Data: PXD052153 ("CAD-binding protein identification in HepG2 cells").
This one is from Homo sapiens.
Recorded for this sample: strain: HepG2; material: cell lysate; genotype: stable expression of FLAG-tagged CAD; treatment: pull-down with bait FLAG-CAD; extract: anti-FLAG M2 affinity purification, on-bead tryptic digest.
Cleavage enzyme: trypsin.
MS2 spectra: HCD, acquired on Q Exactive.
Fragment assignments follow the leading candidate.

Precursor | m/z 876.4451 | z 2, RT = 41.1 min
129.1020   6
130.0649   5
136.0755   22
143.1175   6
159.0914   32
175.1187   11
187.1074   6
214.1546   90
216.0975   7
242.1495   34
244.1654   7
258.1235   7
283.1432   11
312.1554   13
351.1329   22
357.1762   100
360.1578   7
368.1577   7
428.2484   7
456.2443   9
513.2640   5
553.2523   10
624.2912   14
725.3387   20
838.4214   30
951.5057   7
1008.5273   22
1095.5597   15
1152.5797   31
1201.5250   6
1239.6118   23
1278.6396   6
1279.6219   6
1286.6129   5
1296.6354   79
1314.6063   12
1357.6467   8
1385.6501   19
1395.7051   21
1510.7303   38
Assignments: 175.1187 y1 +R | 553.2523 y4 +C[Carbamidomethyl]FA | 624.2912 y5 +A | 725.3387 y6 +T | 838.4214 y7 +L | 951.5057 y8 +I | 1008.5273 y9 +G | 1095.5597 y10 +S | 1152.5797 y11 +G | 1239.6118 y12 +S | 1296.6354 y13 +G | 1395.7051 y14 +V | 1510.7303 y15 +D | 242.1495 b2 +[Carbamidomethyl]-AL | 357.1762 b3 +D | 456.2443 b4 +V | 513.2640 b5 +G | 214.1546 a2 | 428.2484 a4
Rank 1: [Carbamidomethyl]-ALDVGSGSGILTAC[Carbamidomethyl]FAR (0.70)